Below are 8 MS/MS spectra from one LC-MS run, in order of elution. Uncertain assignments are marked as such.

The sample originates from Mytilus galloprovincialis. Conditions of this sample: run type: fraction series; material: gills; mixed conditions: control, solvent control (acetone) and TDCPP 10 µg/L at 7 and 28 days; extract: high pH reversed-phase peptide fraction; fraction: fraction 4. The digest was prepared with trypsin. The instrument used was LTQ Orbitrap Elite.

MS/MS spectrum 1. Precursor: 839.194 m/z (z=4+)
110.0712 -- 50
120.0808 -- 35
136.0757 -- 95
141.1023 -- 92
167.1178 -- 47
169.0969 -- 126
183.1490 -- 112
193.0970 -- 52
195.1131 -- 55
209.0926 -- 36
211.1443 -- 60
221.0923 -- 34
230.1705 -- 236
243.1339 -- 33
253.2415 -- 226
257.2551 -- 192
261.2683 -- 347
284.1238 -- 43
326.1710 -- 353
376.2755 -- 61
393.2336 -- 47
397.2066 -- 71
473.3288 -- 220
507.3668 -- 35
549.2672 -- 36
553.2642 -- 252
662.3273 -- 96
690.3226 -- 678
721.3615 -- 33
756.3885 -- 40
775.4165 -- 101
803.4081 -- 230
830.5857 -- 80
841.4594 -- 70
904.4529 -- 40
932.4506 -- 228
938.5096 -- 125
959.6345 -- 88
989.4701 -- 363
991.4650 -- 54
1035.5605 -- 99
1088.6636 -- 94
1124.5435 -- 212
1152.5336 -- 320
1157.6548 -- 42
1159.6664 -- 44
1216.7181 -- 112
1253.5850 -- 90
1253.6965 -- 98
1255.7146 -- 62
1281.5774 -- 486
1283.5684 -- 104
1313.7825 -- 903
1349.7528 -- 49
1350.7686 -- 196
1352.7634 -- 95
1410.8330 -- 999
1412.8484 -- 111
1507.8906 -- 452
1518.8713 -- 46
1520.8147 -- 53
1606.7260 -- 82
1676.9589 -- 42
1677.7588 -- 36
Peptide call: (+229.16)-YC(+57.02)HLEGYEPLDAPAPPPQEEK(+229.16)PK(+229.16) via the M+1 peak
Conf.: confident, 99%
Theoretical neutral mass: 3351.7418 Da
Peak identities: {"1410.8330": "y8+", "1313.7825": "y7+", "690.3226": "b3+", "1281.5774": "b8+", "1507.8906": "y9+", "989.4701": "b6+", "326.1710": "internal-PLD", "1152.5336": "b7+", "553.2642": "b2+", "230.1705": "intact tag", "803.4081": "b4+", "932.4506": "b5+", "473.3288": "y2+", "1124.5435": "a7+", "169.0969": "internal-AP", "938.5096": "internal-PPQEEK(+229.16)", "183.1490": "internal-PL-CO", "775.4165": "a4+", "662.3273": "a3+", "136.0757": "imm(Y)", "1088.6636": "y5+", "141.1023": "internal-AP-CO", "1253.5850": "b20-NH3++", "959.6345": "y4+", "1606.7260": "b11+", "830.5857": "y3+", "397.2066": "internal-PLDA", "841.4594": "internal-PQEEK(+229.16)", "376.2755": "y1+", "211.1443": "internal-PL", "195.1131": "internal-PP", "193.0970": "internal-GY-CO", "110.0712": "imm(H)", "167.1178": "internal-PP-CO", "393.2336": "b1+", "284.1238": "internal-DAP", "904.4529": "a5+", "549.2672": "internal-PPPQE", "221.0923": "internal-GY", "243.1339": "internal-LE"}

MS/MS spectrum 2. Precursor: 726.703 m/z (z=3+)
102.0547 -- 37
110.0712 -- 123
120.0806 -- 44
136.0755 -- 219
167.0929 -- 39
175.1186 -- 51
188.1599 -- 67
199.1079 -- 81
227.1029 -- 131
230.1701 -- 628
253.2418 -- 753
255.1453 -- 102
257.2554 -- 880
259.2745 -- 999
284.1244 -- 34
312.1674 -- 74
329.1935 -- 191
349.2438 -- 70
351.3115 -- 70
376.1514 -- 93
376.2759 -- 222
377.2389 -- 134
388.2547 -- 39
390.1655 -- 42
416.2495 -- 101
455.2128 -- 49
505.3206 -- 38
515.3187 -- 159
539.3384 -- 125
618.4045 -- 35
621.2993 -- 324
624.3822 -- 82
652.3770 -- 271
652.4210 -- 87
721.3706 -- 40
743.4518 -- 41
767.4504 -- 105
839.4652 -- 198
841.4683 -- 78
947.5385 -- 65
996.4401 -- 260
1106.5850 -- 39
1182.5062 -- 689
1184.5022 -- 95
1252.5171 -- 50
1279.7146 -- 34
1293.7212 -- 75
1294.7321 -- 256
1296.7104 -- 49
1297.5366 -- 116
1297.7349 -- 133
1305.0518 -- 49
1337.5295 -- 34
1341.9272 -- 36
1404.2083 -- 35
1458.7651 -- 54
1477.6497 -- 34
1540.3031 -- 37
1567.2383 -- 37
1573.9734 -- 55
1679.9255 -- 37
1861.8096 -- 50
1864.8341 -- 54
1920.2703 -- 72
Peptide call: (+229.16)-FFK(+229.16)N(+0.98)GEPYDYEGPR
Conf.: possible, 55%
Peak identities: {"1182.5062": "y10+", "230.1701": "intact tag", "621.2993": "y5+", "996.4401": "y8+", "136.0755": "imm(Y)", "329.1935": "y3+", "377.2389": "b1+", "1297.5366": "y11+", "255.1453": "y2-NH3+", "376.1514": "internal-PYD", "312.1674": "y3-NH3+", "349.2438": "a1+", "175.1186": "y1+", "120.0806": "imm(F)", "390.1655": "internal-EPY", "102.0547": "imm(E)", "1279.7146": "b7+", "284.1244": "internal-GEP"}

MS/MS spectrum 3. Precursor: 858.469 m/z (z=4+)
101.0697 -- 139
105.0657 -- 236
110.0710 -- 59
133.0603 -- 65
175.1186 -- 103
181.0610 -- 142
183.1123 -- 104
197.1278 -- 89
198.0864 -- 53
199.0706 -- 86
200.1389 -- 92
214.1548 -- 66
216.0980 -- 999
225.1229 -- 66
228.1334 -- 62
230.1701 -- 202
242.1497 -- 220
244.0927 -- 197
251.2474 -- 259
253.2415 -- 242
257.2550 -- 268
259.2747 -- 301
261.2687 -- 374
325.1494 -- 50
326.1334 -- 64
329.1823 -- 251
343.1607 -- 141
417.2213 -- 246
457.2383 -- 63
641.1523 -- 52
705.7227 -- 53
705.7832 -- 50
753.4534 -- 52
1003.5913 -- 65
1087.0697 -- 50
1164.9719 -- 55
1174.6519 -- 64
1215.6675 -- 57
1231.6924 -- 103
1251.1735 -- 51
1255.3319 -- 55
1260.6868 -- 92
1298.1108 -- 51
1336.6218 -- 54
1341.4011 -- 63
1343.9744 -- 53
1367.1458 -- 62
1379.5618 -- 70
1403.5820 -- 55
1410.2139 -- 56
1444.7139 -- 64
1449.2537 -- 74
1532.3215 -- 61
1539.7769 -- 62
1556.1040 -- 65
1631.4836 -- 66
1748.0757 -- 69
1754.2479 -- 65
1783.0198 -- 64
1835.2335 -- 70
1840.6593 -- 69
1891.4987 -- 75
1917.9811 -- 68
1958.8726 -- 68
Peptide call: SQLQVDQLTADLNSEK(+229.16)TVTQK(+229.16)LDNQR
Conf.: possible, 60%
Peak identities: {"216.0980": "b2+", "329.1823": "b3+", "417.2213": "y3+", "230.1701": "intact tag", "343.1607": "internal-QVD", "101.0697": "imm(Q)", "175.1186": "y1+", "1231.6924": "y8+", "199.0706": "b2-NH3+", "457.2383": "b4+", "198.0864": "b2-H2O+"}

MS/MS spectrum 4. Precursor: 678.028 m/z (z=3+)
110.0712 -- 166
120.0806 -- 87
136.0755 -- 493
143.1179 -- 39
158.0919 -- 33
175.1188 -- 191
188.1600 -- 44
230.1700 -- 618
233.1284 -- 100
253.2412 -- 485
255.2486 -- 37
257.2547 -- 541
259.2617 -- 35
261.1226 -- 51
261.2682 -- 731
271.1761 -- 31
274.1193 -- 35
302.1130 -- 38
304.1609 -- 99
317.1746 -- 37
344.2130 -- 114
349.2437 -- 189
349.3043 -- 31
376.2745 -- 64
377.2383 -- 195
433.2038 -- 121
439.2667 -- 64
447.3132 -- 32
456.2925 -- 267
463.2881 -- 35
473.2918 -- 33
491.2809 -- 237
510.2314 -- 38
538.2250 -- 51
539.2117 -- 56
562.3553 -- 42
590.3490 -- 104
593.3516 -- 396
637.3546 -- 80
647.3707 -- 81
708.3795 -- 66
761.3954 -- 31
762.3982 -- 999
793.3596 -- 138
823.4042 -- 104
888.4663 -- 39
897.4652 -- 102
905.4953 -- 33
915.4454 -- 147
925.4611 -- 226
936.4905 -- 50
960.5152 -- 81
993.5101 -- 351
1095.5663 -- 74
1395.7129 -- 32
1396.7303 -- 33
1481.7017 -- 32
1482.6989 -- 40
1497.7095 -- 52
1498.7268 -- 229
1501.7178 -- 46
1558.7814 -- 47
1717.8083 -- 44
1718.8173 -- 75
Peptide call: (+229.16)-NFVGDYIGLDDHPALR via the M+1 peak
Conf.: probable, 90%
Theoretical neutral mass: 2030.0424 Da
Peak identities: {"762.3982": "b5+", "230.1700": "intact tag", "136.0755": "imm(Y)", "593.3516": "y5+", "993.5101": "y9+", "456.2925": "y4+", "491.2809": "b2+", "925.4611": "b6+", "175.1188": "y1+", "110.0712": "imm(H)", "344.2130": "b1+", "823.4042": "y7+", "590.3490": "b3+", "897.4652": "a6+", "120.0806": "imm(F)", "647.3707": "b4+", "1095.5663": "b8+", "708.3795": "y6+", "439.2667": "y4-NH3+", "936.4905": "y8+", "562.3553": "a3+", "463.2881": "a2+", "158.0919": "y1-NH3+", "271.1761": "y2-NH3+"}

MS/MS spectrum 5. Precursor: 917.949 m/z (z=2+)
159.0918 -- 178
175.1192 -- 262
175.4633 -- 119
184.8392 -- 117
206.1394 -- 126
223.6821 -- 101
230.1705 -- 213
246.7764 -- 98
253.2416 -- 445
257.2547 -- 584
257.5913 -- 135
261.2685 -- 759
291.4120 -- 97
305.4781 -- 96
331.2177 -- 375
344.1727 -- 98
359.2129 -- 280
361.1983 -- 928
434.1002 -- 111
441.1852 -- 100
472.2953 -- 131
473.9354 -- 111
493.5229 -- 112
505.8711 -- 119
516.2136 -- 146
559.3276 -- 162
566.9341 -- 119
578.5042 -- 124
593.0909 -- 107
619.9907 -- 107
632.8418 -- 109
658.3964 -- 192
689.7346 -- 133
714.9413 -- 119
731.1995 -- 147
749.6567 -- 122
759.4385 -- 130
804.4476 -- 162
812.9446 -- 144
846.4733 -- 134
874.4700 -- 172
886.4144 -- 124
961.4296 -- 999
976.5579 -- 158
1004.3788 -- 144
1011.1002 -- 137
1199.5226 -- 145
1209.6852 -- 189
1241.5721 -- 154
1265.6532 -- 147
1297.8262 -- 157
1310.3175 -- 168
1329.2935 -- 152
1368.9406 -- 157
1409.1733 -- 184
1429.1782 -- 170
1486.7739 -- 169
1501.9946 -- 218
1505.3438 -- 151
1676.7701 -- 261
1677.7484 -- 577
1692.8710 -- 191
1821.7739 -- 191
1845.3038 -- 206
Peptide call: (+229.16)-ELSVTN(+0.98)GQGWGDWR
Conf.: probable, 90%
Theoretical neutral mass: 1833.8849 Da
Peak identities: {"961.4296": "y8+", "361.1983": "y2+", "331.2177": "a1+", "359.2129": "b1+", "175.1192": "y1+", "230.1705": "intact tag", "658.3964": "b4+", "159.0918": "imm(W)", "874.4700": "b6+", "559.3276": "b3+", "516.2136": "y4-NH3+", "846.4733": "a6+", "472.2953": "b2+", "759.4385": "b5+", "344.1727": "y2-NH3+"}

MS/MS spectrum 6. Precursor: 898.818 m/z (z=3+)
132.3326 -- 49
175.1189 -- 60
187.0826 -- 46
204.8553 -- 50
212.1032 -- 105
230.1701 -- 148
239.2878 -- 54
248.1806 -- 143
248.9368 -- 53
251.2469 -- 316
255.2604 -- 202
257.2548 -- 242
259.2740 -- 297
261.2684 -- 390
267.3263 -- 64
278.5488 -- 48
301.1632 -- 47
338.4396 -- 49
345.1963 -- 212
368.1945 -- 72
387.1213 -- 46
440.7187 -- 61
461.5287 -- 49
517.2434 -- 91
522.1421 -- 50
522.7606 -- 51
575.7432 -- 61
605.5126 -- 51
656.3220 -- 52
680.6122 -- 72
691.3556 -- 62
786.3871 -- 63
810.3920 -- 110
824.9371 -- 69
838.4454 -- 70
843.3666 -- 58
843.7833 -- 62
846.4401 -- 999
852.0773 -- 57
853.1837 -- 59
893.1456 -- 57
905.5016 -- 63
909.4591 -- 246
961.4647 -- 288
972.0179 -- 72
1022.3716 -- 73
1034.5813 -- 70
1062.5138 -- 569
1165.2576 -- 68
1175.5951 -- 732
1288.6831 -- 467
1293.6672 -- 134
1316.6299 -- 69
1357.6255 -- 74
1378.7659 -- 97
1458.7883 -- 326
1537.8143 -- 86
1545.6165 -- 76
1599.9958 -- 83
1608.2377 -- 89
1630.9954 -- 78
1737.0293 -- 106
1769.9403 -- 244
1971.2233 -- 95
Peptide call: (+229.16)-N(+0.98)GDRPGVPNVGIIITDGVSNINSR
Conf.: probable, 90%
Theoretical neutral mass: 2693.4299 Da
Peak identities: {"846.4401": "y8+", "1175.5951": "y11+", "1062.5138": "y10+", "1288.6831": "y12+", "1458.7883": "y14+", "961.4647": "y9+", "909.4591": "b7-NH3+", "345.1963": "b1+", "230.1701": "intact tag", "1293.6672": "b11+", "810.3920": "b6-NH3+", "212.1032": "internal-PN", "517.2434": "b3+", "368.1945": "internal-GVPN", "175.1189": "y1+", "893.1456": "precursor-NH3+++", "656.3220": "b4-NH3+", "522.7606": "y10-H2O++"}

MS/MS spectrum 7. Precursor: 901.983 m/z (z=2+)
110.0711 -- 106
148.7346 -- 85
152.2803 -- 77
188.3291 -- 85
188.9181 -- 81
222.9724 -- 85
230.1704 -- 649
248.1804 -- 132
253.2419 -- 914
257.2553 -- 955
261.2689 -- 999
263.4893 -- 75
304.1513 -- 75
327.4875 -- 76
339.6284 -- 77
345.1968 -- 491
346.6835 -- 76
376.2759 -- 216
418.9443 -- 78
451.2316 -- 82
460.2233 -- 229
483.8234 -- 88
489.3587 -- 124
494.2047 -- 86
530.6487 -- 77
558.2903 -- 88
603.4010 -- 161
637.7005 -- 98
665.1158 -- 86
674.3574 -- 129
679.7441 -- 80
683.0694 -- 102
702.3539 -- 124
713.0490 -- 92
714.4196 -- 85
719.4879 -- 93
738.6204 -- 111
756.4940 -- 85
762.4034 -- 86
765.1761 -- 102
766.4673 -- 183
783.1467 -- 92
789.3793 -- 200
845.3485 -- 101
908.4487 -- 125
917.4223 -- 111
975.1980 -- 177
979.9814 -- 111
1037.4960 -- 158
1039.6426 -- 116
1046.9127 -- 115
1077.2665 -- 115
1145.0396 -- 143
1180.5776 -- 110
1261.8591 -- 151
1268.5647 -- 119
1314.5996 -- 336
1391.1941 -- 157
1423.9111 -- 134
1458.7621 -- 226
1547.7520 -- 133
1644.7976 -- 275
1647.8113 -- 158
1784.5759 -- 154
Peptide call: (+229.16)-N(+0.98)DLESFTYNLK(+229.16)
Conf.: confident, 99%
Theoretical neutral mass: 1801.9504 Da
Peak identities: {"230.1704": "intact tag", "345.1968": "b1+", "1314.5996": "b9+", "460.2233": "b2+", "1458.7621": "y10+", "376.2759": "y1+", "789.3793": "b5+", "766.4673": "y4+", "603.4010": "y3+", "1037.4960": "b7+", "674.3574": "a4+", "489.3587": "y2+", "702.3539": "b4+"}

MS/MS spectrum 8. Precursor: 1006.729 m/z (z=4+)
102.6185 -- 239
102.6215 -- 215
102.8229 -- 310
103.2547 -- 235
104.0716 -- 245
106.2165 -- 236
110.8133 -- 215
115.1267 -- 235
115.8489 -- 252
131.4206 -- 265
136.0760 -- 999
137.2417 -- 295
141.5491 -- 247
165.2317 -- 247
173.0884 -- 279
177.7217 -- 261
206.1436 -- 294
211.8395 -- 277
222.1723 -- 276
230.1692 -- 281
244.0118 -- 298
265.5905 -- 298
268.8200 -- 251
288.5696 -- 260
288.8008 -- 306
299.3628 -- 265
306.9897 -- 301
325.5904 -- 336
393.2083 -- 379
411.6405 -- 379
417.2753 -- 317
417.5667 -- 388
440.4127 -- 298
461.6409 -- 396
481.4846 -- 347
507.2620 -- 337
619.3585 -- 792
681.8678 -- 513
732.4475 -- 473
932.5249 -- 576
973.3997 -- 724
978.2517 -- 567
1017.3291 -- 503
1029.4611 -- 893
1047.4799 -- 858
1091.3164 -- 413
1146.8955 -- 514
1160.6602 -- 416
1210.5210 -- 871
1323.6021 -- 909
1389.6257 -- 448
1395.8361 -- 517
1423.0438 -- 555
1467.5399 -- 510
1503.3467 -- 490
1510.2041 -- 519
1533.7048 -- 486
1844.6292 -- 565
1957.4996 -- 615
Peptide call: (+229.16)-SPATGSDDSYLFC(+57.02)NVPEHHDLEDYIAELQDK(+229.16)
Conf.: possible, 60%
Peak identities: {"136.0760": "imm(Y)", "1323.6021": "b11+", "1029.4611": "b9-H2O+", "1210.5210": "b10+", "1047.4799": "b9+", "619.3585": "y3+", "932.5249": "y6+", "732.4475": "y4+", "230.1692": "intact tag"}